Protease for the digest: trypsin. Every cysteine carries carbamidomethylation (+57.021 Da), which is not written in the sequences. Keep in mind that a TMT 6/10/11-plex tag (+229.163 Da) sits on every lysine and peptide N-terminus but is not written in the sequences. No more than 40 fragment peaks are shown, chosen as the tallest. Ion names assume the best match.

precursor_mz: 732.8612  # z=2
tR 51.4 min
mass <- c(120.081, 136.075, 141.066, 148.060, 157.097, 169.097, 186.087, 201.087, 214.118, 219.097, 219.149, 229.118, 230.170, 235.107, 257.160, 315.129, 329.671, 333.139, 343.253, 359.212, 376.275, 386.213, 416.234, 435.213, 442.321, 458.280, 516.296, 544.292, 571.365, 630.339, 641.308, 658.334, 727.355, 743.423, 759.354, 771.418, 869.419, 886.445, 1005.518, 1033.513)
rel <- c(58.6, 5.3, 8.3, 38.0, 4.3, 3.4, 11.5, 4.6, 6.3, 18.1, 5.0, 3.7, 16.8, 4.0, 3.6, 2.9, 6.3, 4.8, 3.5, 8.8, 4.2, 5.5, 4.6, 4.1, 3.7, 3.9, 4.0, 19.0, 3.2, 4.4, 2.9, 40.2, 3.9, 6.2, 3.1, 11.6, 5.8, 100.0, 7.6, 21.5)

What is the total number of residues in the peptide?
Number of residues: 12.

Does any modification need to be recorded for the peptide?
No modifications to list.

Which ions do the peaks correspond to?
120.081: immonium F; 148.060: y1; 157.097: internal VG; 186.087: internal GQ; 201.087: y2-H2O; 214.118: internal VGG; 219.097: y2; 229.118: internal LD; 230.170: intact tag; 315.129: y4-H2O; 333.139: y4; 359.212: b1; 416.234: b2; 516.296: a3; 544.292: b3; 630.339: a4; 641.308: b4-NH3; 658.334: b4; 743.423: a5; 771.418: b5; 869.419: b6-NH3; 886.445: b6; 1005.518: a7; 1033.513: b7

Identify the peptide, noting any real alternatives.
EGQNLDFVGGAE
Match probability: 0.99
Not ruled out: none